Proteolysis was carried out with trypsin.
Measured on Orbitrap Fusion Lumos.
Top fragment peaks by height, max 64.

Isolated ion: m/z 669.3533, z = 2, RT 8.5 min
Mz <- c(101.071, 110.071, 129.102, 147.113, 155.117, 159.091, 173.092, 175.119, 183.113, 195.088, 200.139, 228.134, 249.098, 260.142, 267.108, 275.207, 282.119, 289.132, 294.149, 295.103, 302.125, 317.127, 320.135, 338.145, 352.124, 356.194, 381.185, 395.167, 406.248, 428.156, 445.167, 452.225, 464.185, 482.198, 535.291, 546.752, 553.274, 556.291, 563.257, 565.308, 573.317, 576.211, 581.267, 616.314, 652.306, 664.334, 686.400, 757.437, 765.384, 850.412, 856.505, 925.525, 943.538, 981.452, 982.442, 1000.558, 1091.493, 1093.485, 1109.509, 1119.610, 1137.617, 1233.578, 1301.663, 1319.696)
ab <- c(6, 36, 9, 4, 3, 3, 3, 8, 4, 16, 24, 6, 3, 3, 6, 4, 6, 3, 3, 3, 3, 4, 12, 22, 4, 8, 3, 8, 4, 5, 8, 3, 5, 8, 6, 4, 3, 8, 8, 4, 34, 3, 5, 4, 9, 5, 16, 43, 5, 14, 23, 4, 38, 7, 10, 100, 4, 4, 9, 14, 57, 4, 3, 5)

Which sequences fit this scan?
AEHGSVALPAVMR (prob. 0.99)

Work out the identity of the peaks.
{"175.119": "y1", "573.317": "y5", "686.400": "y6", "757.437": "y7", "856.505": "y8", "943.538": "y9", "1000.558": "y10", "1137.617": "y11", "338.145": "b3", "395.167": "b4", "482.198": "b5", "581.267": "b6", "652.306": "b7", "765.384": "b8", "289.132": "y2-NH3", "556.291": "y5-NH3", "925.525": "y9-H2O", "1119.610": "y11-H2O", "320.135": "b3-H2O", "464.185": "b5-H2O", "563.257": "b6-H2O", "173.092": "a2", "553.274": "a6", "195.088": "int. HG", "249.098": "int. EH-H2O", "267.108": "int. EH", "282.119": "int. HGS", "381.185": "int. HGSV", "110.071": "immonium H"}